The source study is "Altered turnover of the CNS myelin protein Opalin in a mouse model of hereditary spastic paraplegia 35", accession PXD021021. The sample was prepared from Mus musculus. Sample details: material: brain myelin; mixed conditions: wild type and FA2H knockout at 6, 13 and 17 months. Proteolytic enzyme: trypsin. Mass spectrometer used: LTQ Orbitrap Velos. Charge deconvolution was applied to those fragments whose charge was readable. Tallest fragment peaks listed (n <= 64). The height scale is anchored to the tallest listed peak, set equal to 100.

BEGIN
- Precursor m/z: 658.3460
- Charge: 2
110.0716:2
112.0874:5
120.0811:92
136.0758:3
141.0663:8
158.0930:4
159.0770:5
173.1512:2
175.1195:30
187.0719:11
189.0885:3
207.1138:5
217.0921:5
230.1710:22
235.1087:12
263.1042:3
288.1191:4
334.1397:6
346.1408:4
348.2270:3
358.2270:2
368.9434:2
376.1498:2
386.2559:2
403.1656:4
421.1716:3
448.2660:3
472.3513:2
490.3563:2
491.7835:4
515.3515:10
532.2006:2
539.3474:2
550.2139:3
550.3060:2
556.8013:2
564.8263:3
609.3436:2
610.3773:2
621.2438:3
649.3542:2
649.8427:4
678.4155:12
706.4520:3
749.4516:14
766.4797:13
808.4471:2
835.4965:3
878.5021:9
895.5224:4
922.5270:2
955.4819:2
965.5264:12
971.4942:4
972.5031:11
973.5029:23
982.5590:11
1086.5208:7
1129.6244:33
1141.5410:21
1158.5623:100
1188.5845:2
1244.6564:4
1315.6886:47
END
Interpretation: ADFSEAYK(tmt)R
How sure: 99%
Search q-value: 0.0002; Protein: 2',3'-cyclic-nucleotide 3'-phosphodiesterase (Cnp, P16330); Location: 94-102; Species: Mus musculus; Precursor neutral mass: 1314.677 Da; Order taken from the database: Y7-K8
Peak labels:
112.0874  R-NH3 immonium
120.0811  F immonium
136.0758  Y immonium
158.0930  y1-NH3
159.0770  a2
175.1195  y1
187.0719  b2
207.1138  internal FS-CO
230.1710  tag ion
235.1087  internal FS
263.1042  internal DF
288.1191  internal SEA
334.1397  b3
403.1656  b4-H2O
421.1716  b4
448.2660  y5(2+)
491.7835  y6(2+)
515.3515  y2-NH3
532.2006  b5-H2O
550.2139  b5
556.8013  y7-NH3(2+)
621.2438  b6
649.8427  parent-NH3(2+)
678.4155  y3-NH3
749.4516  y4-NH3
766.4797  y4
878.5021  y5-NH3
895.5224  y5
965.5264  y6-NH3
982.5590  y6
1129.6244  y7
1244.6564  y8
1315.6886  parent